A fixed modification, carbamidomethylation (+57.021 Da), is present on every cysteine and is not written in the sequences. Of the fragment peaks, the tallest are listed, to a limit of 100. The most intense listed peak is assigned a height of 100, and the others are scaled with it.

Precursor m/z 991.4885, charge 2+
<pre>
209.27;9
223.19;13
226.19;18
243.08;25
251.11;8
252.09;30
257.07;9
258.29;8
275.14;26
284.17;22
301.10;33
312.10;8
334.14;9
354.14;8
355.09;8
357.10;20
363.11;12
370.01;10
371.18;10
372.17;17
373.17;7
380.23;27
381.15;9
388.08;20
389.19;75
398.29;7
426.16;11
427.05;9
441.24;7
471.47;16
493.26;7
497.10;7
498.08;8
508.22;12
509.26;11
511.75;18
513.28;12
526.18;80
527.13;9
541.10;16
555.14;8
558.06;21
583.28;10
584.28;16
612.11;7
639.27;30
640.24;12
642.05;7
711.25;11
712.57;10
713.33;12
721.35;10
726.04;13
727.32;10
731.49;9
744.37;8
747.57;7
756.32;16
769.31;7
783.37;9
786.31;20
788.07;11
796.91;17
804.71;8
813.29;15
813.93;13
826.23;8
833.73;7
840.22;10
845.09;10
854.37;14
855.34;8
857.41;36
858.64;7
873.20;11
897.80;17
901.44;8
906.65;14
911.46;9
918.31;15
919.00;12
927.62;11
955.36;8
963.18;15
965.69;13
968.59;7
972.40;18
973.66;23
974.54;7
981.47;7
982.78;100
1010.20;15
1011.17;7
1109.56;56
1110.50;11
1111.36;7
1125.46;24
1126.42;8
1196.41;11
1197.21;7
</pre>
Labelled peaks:
y2 +KK	275.14
y3 +N	389.19
y4 +H	526.18
y5 +I	639.27
y6 +F	786.31
y7 +A	857.41
y8 +D	972.40
y9 +H	1109.56
y12 2+ +SWE	756.32
y13 2+ +N	813.29
b3 +GLW	357.10
b5 +NS	558.06
b6 +W	744.37
b7 +E	873.20
b9 +HD	1125.46
b10 +A	1196.41
y2-H2O	257.07
y3-NH3	372.17
y4-H2O	508.22
y6-NH3	769.31
y8-NH3	955.36
b5-NH3	541.10
b6-NH3	727.32
precursor-H2O 2+	982.78
y4 M+1	527.13
y5 M+1	640.24
y9 M+1	1110.50
b9 M+1	1126.42
b10 M+1	1197.21
Best hit: GLWNSWEHDAFIHNKK, probability 99%
Elemental formula: C92H128N26O24 | Calculated monoisotopic mass: 1980.9595 Da | Cleavages seen: 12 of 15 | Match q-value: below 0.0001 | Source protein: N-acetyl-S-alkylcysteine sulfoxide monooxygenase (cmoJ, O34974) | Protein's organism: Bacillus subtilis

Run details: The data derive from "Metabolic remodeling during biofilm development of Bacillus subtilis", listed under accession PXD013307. Origin (species): Bacillus subtilis subsp. subtilis NCIB 3610 = ATCC 6051 = DSM 10. Recorded for this sample: strain: NCIB 3610; material: pellicle biofilm cells; time: 32 h. The protein sample was treated with trypsin for digestion. Which fragmentation method? HCD. Fragment tolerance: 0.5 m/z.